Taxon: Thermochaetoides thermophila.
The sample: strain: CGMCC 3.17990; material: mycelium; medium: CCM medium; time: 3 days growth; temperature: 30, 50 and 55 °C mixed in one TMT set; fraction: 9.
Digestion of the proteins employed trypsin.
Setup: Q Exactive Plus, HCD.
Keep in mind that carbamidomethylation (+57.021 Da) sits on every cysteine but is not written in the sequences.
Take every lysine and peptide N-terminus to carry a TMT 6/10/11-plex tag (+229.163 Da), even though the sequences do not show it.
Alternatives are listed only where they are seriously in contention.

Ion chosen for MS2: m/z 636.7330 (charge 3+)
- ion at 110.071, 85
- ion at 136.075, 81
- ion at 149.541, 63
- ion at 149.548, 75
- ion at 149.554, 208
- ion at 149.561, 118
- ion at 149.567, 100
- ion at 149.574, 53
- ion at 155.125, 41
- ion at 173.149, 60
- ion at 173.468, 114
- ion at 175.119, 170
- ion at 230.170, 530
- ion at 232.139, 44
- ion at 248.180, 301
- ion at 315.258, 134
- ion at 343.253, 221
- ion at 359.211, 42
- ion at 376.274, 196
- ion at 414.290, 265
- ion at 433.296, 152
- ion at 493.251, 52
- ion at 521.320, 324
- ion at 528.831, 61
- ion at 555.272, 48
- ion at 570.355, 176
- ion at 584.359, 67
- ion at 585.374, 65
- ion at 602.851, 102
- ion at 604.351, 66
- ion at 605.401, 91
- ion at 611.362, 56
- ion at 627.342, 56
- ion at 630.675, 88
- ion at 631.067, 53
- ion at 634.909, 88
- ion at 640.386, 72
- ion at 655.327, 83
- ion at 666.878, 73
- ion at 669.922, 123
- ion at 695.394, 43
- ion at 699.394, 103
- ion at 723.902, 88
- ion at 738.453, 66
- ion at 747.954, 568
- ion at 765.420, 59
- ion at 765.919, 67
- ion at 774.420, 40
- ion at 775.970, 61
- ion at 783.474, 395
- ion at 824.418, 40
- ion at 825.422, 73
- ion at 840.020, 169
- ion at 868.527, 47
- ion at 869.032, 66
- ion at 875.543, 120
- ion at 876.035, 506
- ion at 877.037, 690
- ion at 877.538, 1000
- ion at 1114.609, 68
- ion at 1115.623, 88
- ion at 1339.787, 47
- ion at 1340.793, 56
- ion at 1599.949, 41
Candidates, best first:
#1 IAPEVLKEHGK [0.99]
Elemental formula: C79[13C]12H153N18[15N]3O22 | Precursor error: -2.1 ppm | Cleavages seen: 9 of 10
Annotation:
- ion at 110.071, 85 imm H
- ion at 136.075, 81 n/a
- ion at 149.541, 63 n/a
- ion at 149.548, 75 n/a
- ion at 149.554, 208 n/a
- ion at 149.561, 118 n/a
- ion at 149.567, 100 n/a
- ion at 149.574, 53 n/a
- ion at 155.125, 41 n/a
- ion at 173.149, 60 n/a
- ion at 173.468, 114 n/a
- ion at 175.119, 170 n/a
- ion at 230.170, 530 tag ion
- ion at 232.139, 44 n/a
- ion at 248.180, 301 n/a
- ion at 315.258, 134 a1
- ion at 343.253, 221 b1
- ion at 359.211, 42 n/a
- ion at 376.274, 196 y1
- ion at 414.290, 265 b2
- ion at 433.296, 152 y2
- ion at 493.251, 52 n/a
- ion at 521.320, 324 n/a
- ion at 528.831, 61 y5(2+)
- ion at 555.272, 48 n/a
- ion at 570.355, 176 y3
- ion at 584.359, 67 n/a
- ion at 585.374, 65 y6(2+)
- ion at 602.851, 102 n/a
- ion at 604.351, 66 n/a
- ion at 605.401, 91 b7(2+)
- ion at 611.362, 56 n/a
- ion at 627.342, 56 n/a
- ion at 630.675, 88 n/a
- ion at 631.067, 53 n/a
- ion at 634.909, 88 y7(2+)
- ion at 640.386, 72 b4
- ion at 655.327, 83 n/a
- ion at 666.878, 73 n/a
- ion at 669.922, 123 b8(2+)
- ion at 695.394, 43 n/a
- ion at 699.394, 103 y4
- ion at 723.902, 88 n/a
- ion at 738.453, 66 b9(2+)
- ion at 747.954, 568 y9(2+)
- ion at 765.420, 59 n/a
- ion at 765.919, 67 n/a
- ion at 774.420, 40 n/a
- ion at 775.970, 61 n/a
- ion at 783.474, 395 y10(2+)
- ion at 824.418, 40 n/a
- ion at 825.422, 73 n/a
- ion at 840.020, 169 n/a
- ion at 868.527, 47 n/a
- ion at 869.032, 66 n/a
- ion at 875.543, 120 n/a
- ion at 876.035, 506 n/a
- ion at 877.037, 690 n/a
- ion at 877.538, 1000 n/a
- ion at 1114.609, 68 n/a
- ion at 1115.623, 88 n/a
- ion at 1339.787, 47 n/a
- ion at 1340.793, 56 n/a
- ion at 1599.949, 41 n/a